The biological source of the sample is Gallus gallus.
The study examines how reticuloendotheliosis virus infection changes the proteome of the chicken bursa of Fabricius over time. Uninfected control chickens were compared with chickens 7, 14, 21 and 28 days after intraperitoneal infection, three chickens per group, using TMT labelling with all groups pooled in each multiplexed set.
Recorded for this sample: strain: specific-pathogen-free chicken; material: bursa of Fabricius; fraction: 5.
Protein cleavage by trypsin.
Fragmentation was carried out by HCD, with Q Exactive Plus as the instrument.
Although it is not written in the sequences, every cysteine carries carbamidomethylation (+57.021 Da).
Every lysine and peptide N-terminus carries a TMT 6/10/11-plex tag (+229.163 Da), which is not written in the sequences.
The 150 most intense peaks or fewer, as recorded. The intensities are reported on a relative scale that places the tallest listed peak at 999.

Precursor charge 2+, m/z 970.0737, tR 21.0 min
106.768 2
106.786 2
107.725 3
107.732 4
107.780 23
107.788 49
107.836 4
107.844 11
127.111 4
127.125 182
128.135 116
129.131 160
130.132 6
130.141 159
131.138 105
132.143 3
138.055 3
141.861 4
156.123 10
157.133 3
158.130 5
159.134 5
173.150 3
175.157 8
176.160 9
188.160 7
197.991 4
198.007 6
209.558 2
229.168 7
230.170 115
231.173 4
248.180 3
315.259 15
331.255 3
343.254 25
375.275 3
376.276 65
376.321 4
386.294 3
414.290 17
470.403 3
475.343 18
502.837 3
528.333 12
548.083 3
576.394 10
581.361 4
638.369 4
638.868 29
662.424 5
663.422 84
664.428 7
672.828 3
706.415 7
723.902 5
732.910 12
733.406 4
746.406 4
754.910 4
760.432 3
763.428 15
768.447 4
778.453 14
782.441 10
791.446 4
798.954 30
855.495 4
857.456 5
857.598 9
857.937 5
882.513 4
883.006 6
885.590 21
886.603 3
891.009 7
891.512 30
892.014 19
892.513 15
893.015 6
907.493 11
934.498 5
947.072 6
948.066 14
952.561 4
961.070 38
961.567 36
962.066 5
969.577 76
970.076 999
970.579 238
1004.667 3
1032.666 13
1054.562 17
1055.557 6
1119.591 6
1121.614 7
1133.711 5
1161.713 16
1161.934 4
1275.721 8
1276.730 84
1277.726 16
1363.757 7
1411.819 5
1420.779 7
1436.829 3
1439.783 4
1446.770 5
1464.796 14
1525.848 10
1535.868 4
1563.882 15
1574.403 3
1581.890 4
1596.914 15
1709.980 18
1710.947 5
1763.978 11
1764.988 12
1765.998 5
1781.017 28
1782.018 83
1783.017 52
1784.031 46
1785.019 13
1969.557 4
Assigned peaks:
mz,ion
127.13,reporter ion
128.14,reporter ion
129.13,reporter ion
130.13,reporter ion
130.14,reporter ion
131.14,reporter ion
132.14,reporter ion 13C
230.17,whole tag
231.17,whole tag 13C
315.26,a1
343.25,b1
376.28,y1
386.29,a2
414.29,b2
475.34,y2
528.33,b3
576.39,y3
581.36,b6^2
638.87,b7^2
663.42,y4
664.43,y4 13C
706.42,y8^2
723.90,b9-H2O^2
732.91,b9^2
733.41,b9^2 13C
754.91,y9-NH3^2
760.43,y5-H2O
763.43,y9^2
778.45,y5
782.44,b10^2
798.95,y10^2
857.60,a4
885.59,b4
907.49,y6
961.07,precursor-H2O^2
961.57,precursor-H2O^2 13C
962.07,precursor-H2O^2 13C2
970.08,precursor^2
970.58,precursor^2 13C
1004.67,a5
1032.67,b5
1054.56,y7
1055.56,y7 13C
1133.71,a6
1161.71,b6
1276.73,b7
1277.73,b7 13C
1363.76,b8
1411.82,y8
1464.80,b9
1525.85,y9
1563.88,b10
1596.91,y10
Best candidate: LANKFEDSTVK [99%]
Modifications: only the fixed ones | Elemental formula: C79[13C]12H150N17[15N]3O25 | Matched intensity: 79% | Bonds covered: 10 of 10 | Protein match: Protein disulfide-isomerase A3 (PDIA3, Q8JG64) | Residues: 209-219 | Organism: Gallus gallus | Order not shown by the fragments: none